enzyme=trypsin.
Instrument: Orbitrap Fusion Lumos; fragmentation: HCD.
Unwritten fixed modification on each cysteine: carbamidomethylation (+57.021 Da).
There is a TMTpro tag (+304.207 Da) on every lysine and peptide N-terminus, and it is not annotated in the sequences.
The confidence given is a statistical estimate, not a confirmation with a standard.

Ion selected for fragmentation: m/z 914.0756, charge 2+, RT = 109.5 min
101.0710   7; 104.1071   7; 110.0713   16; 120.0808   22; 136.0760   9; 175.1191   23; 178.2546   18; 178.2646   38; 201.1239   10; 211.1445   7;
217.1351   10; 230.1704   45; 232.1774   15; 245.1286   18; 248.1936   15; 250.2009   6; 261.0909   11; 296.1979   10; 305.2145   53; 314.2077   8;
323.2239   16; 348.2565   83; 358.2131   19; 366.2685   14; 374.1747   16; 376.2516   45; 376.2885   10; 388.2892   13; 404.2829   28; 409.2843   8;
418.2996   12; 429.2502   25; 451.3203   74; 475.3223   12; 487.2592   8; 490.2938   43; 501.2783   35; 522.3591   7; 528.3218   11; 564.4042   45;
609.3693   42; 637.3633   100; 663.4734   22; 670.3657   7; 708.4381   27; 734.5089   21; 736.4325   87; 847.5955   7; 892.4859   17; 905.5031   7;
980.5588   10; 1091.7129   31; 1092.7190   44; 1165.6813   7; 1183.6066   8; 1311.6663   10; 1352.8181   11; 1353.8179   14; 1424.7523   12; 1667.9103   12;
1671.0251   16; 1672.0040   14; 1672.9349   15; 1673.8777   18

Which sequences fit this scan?
ANFVPFIAVLK (99%)

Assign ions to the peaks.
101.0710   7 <?>; 104.1071   7 <?>; 110.0713   16 <?>; 120.0808   22 <F immonium>; 136.0760   9 <?>; 175.1191   23 <?>; 178.2546   18 <?>; 178.2646   38 <?>; 201.1239   10 <?>; 211.1445   7 <?>;
217.1351   10 <int PF-CO>; 230.1704   45 <?>; 232.1774   15 <?>; 245.1286   18 <int PF>; 248.1936   15 <?>; 250.2009   6 <?>; 261.0909   11 <?>; 296.1979   10 <?>; 305.2145   53 <cleaved tag>; 314.2077   8 <?>;
323.2239   16 <?>; 348.2565   83 <a1>; 358.2131   19 <int PFI>; 366.2685   14 <?>; 374.1747   16 <?>; 376.2516   45 <b1>; 376.2885   10 <?>; 388.2892   13 <?>; 404.2829   28 <?>; 409.2843   8 <?>;
418.2996   12 <?>; 429.2502   25 <int PFIA>; 451.3203   74 <y1>; 475.3223   12 <?>; 487.2592   8 <?>; 490.2938   43 <b2>; 501.2783   35 <?>; 522.3591   7 <?>; 528.3218   11 <int PFIAV>; 564.4042   45 <y2>;
609.3693   42 <a3>; 637.3633   100 <b3>; 663.4734   22 <y3>; 670.3657   7 <?>; 708.4381   27 <a4>; 734.5089   21 <y4>; 736.4325   87 <b4>; 847.5955   7 <y5>; 892.4859   17 <?>; 905.5031   7 <?>;
980.5588   10 <b6>; 1091.7129   31 <y7>; 1092.7190   44 <?>; 1165.6813   7 <?>; 1183.6066   8 <?>; 1311.6663   10 <?>; 1352.8181   11 <?>; 1353.8179   14 <?>; 1424.7523   12 <?>; 1667.9103   12 <?>;
1671.0251   16 <?>; 1672.0040   14 <?>; 1672.9349   15 <?>; 1673.8777   18 <?>

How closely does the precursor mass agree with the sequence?
Using the theoretical m/z of 914.0730, one obtains an error of +2.8 ppm.

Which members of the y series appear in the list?
y1, y2, y3, y4, y5 and y7.

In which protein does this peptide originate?
AFG1-like ATPase (Afg1l, Q3V384), residues 259 to 269.